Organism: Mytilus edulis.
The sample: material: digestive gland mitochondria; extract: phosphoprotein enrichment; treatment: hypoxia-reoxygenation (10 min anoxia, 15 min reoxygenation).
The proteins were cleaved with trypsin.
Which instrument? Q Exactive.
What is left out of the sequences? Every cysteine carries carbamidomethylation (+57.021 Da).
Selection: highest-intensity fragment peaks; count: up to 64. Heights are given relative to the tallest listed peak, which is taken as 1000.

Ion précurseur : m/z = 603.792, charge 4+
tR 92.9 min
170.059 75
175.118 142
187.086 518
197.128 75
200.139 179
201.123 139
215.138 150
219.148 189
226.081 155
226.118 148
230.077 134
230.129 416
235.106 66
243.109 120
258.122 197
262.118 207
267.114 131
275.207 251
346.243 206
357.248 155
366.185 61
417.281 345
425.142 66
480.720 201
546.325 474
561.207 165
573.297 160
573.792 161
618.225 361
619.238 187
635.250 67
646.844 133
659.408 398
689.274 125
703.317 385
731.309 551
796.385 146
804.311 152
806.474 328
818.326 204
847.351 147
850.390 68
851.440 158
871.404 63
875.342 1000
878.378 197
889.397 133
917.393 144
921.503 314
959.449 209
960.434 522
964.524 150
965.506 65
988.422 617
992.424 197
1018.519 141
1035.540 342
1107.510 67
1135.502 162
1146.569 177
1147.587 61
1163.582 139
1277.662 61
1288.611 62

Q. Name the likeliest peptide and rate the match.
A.
* AWCRDEGIFNQNDFLEAAKK	high, 99%

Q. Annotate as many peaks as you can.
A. internal AK (200.139); internal ND (230.077); a2 (230.129); internal NQ (243.109); b2 (258.122); internal FN (262.118); y2 (275.207); y3 (346.243); y4 (417.281); y5 (546.325); internal CRDE (561.207); y10-H2O++ (573.297); y10-NH3++ (573.792); y6 (659.408); b5 (689.274); y7 (806.474); b6 (818.326); a7 (847.351); b7 (875.342); y8 (921.503); a8 (960.434); b8 (988.422); y9-NH3 (1018.519); y9 (1035.540); a9 (1107.510); b9 (1135.502); y10-NH3 (1146.569); y11 (1277.662)